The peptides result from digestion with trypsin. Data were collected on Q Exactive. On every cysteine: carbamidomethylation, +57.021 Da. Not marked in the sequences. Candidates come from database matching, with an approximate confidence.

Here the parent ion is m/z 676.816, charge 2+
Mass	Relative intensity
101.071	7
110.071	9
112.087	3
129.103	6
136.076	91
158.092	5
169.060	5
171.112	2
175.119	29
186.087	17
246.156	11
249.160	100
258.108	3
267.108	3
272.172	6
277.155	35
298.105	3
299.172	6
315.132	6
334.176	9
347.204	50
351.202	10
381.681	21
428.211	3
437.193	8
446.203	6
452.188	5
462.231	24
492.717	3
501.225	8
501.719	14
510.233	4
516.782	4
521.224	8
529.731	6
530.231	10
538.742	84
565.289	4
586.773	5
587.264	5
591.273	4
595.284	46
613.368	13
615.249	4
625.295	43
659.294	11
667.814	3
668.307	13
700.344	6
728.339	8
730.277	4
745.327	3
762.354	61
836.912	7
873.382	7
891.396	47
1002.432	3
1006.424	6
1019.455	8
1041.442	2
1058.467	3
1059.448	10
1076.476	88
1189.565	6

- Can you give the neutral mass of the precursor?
  That works out to 1351.617 Da: (m/z − 1.00728) × 2.

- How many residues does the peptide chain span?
  It contains 11 residues.

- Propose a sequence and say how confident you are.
  YLGQEHYDTAR, probability 99%

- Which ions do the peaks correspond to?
  101.071 [immonium Q], 110.071 [immonium H], 112.087 [immonium R-NH3], 136.076 [immonium Y], 158.092 [y1-NH3], 171.112 [int(LG)], 175.119 [y1], 186.087 [int(GQ)], 246.156 [y2], 249.160 [a2], 258.108 [int(QE)], 267.108 [int(EH)], 277.155 [b2], 299.172 [int(LGQ)], 315.132 [int(GQE)], 334.176 [b3], 347.204 [y3], 381.681 [y6^2+], 428.211 [int(LGQE)], 446.203 [b7^2+], 452.188 [int(GQEH)], 462.231 [b4], 501.225 [y8-H2O^2+], 501.719 [y8-NH3^2+], 510.233 [y8^2+], 529.731 [y9-H2O^2+], 530.231 [y9-NH3^2+], 538.742 [y9^2+], 586.773 [y10-NH3^2+], 591.273 [b5], 595.284 [y10^2+], 625.295 [y5], 667.814 [parent-H2O^2+], 668.307 [parent-NH3^2+], 700.344 [a6], 728.339 [b6], 745.327 [y6-NH3], 762.354 [y6], 873.382 [b7-H2O], 891.396 [b7], 1002.432 [y8-NH3], 1006.424 [b8], 1019.455 [y8], 1058.467 [y9-H2O], 1059.448 [y9-NH3], 1076.476 [y9], 1189.565 [y10]

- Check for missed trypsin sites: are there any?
  No.

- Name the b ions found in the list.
  b2, b3, b4, b5, b6, b7 and b8.

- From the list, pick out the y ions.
  y1, y2, y3, y5, y6, y8, y9 and y10.

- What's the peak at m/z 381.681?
  For m/z 381.681, the assignment is y6^2+: the last 6 residues (HYDTAR), charge 2+.